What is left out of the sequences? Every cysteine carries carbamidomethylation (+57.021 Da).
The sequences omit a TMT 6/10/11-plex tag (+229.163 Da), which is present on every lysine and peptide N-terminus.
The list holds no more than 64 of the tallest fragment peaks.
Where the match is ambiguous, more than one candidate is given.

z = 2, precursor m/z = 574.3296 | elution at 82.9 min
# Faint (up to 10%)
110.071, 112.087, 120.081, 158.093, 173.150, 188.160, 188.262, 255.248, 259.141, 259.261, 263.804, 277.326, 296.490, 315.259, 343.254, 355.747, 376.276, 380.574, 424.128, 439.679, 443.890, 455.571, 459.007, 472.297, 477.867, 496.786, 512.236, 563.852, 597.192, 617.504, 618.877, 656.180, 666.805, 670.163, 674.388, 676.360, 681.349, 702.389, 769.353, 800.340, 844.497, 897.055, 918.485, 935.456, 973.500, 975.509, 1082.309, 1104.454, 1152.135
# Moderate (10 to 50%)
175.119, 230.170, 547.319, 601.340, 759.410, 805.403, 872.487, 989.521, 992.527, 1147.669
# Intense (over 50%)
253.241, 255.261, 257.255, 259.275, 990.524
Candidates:
* LEETGLTR | confident
Modified residues: only the fixed ones; Error: -0.1 ppm; Bond coverage: 7 of 7; Neutral mass: 1146.645 Da; Residues whose order the peaks leave open: none
Matched peaks: 112.09 Imm-R-NH3, 158.09 y1-NH3, 175.12 y1, 230.17 whole tag, 259.14 y2-NH3, 315.26 a1, 343.25 b1, 472.30 b2, 547.32 y5, 601.34 b3, 674.39 a4, 676.36 y6, 702.39 b4, 759.41 b5, 805.40 y7, 844.50 a6, 872.49 b6

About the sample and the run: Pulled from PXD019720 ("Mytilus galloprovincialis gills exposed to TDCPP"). Source organism: Mytilus galloprovincialis. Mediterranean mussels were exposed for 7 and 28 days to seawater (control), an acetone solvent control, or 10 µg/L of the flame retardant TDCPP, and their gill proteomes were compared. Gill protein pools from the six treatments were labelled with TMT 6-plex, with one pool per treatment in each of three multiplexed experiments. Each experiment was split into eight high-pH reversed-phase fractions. Experimental condition: run type: fraction series; material: gills; mixed conditions: control, solvent control (acetone) and TDCPP 10 µg/L at 7 and 28 days; extract: high pH reversed-phase peptide fraction; fraction: fraction 3. Digested with trypsin. What were the spectra measured on? LTQ Orbitrap Elite.